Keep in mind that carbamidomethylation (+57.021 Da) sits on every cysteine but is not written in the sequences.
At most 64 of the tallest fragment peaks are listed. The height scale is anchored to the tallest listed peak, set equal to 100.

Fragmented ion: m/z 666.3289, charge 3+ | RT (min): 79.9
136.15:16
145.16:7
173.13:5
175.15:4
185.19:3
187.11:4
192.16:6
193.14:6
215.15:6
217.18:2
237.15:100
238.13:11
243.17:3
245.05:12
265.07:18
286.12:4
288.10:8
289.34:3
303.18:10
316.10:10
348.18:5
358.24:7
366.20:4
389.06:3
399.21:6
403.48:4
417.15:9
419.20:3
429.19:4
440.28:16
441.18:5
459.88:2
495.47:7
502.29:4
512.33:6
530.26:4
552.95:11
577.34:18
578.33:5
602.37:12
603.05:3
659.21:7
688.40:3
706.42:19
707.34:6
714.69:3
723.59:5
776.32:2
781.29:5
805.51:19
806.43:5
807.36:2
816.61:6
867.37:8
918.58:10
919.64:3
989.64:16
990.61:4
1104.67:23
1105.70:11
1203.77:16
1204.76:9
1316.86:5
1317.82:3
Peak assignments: 175.15 -> y1 +R | 303.18 -> y3 +GA | 440.28 -> y4 +H | 577.34 -> y5 +H | 706.42 -> y6 +E | 805.51 -> y7 +V | 403.48 -> y7^2+ | 918.58 -> y8 +L | 459.88 -> y8^2+ | 989.64 -> y9 +A | 495.47 -> y9^2+ | 1104.67 -> y10 +D | 552.95 -> y10^2+ | 1203.77 -> y11 +V | 602.37 -> y11^2+ | 1316.86 -> y12 +I | 723.59 -> y13^2+ +E | 816.61 -> y15^2+ +AD | 265.07 -> b2 +TY | 366.20 -> b3 +T | 688.40 -> y6-18 | 348.18 -> b3-18 | 419.20 -> b4-18 | 237.15 -> a2 | 867.37 -> y16^2+ or b16-18^2+ | 136.15 -> immonium Y | 441.18 -> y4 isotope | 578.33 -> y5 isotope | 707.34 -> y6 isotope | 806.43 -> y7 isotope | 919.64 -> y8 isotope | 1105.70 -> y10 isotope | 1204.76 -> y11 isotope | 1317.82 -> y12 isotope
Sequence: TYTADEIVDALVEHHGAR
How sure: very high, 99%
Mods: none
Elemental formula: C86H133N25O30
Explained intensity: 71%
Backbone bonds with an ion: 14 of 17
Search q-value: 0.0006
Protein match: ribonuclease T2 (FOXG_12372, A0A0J9VQE0)
Protein's organism: Fusarium oxysporum

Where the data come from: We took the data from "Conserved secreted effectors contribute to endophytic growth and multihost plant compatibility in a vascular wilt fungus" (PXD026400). The biological material was derived from Fusarium oxysporum f. sp. lycopersici 4287. Conditions of this sample: strain: 4287; extract: secreted proteins, 3 kDa cutoff concentrate, in-gel trypsin digest. Proteolysis was carried out with trypsin. Spectrometer: LTQ Orbitrap Elite. Fragment m/z values are accurate only to about 0.5.